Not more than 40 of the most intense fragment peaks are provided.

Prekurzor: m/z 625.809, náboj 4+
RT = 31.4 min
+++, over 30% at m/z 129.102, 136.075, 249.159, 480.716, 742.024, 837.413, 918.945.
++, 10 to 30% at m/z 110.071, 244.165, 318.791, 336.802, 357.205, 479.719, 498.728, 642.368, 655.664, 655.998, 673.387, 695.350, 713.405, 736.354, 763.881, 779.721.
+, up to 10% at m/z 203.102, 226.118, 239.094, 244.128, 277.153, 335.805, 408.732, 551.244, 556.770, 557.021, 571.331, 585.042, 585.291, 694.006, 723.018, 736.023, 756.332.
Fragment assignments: 571.331 y6, 642.368 y7 +A, 713.405 y8 +A, 357.205 y8^2+, 695.350 y14^2+, 763.881 y15^2+ +H, 837.413 y16^2+ +F, 918.945 y17^2+ +Y, 655.664 y18^3+ +K, 694.006 y19^3+ +D, 723.018 y20^3+ +S, 742.024 y21^3+ +G, 556.770 y21^4+, 779.721 y22^3+ +I, 585.042 y22^4+, 277.153 b2 +YI, 249.159 a2, 244.128 internal DK, 110.071 imm(H), 136.075 imm(Y), 557.021 y21^4+ isotope, 585.291 y22^4+ isotope, 655.998 y18^3+ isotope
Top candidate: YIGSDKYFHARGNYDAAKRGPGG (99%)
Mods: none
Calculated monoisotopic mass: 2499.2044 Da
Bonds covered: 12 of 22
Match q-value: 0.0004
Neutral mass: 2499.207 Da

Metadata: Organism: Homo sapiens. Sample conditions: material: tumor tissue; clinical group: clear cell renal cell carcinoma; extract: HLA class II peptides (Tü39 and L243 immunoprecipitation). The experiment did not involve protease digestion of the sample. How were the spectra acquired? On LTQ Orbitrap, using HCD.